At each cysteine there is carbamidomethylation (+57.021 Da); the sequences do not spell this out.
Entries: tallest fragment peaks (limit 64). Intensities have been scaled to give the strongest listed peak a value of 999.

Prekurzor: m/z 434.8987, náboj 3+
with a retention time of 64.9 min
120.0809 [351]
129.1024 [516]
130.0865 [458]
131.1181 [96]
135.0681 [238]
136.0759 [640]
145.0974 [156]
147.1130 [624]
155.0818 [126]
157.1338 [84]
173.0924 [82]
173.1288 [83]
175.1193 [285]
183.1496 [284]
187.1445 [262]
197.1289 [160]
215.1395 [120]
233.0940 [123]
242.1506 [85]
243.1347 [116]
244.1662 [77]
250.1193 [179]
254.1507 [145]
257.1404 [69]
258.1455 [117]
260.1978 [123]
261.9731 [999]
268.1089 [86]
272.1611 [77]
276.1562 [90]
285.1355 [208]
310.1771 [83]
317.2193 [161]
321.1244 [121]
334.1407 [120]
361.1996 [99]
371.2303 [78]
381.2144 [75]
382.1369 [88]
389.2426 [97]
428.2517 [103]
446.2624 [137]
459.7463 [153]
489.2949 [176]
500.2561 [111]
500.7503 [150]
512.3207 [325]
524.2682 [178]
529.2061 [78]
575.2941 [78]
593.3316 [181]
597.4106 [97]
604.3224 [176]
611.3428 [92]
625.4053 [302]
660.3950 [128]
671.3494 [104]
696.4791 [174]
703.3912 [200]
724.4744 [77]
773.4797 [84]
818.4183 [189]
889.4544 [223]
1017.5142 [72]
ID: ATIQADVDRWK
Estimated probability: 99%
Formula: C57H91N17O18 | Calculated mass: 1301.6728 Da | Mass error: +1.1 ppm | Explained intensity: 28% | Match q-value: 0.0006 | Protein: Riboflavin biosynthesis protein (ribF, D5RBN4) | Organism: Fusobacterium nucleatum | Precursor neutral mass: 1301.674 Da | Stretches of unproven order: A1-T2, R9-W10
Annotated peaks:
mz,ion
147.1130,y1
489.2949,y3
604.3224,y4
703.3912,y5
818.4183,y6
889.4544,y7
1017.5142,y8
173.0924,b2
129.1024,y1-H2O
130.0865,y1-NH3
500.2561,y8-H2O²⁺
500.7503,y8-NH3²⁺
155.0818,b2-H2O
145.0974,a2

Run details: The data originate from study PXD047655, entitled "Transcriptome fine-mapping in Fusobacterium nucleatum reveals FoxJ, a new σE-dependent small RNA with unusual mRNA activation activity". The sample originates from Fusobacterium nucleatum subsp. nucleatum ATCC 23726. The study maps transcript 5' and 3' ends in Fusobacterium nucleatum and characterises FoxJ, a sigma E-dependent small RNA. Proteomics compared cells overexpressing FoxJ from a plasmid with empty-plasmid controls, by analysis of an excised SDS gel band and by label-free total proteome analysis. Recorded for this sample: strain: ATCC 23726; material: cells; genome: NZ_CP028109.1. The peptides come from proteins digested with trypsin. Instrument used: Orbitrap Fusion. Fragmentation used: HCD.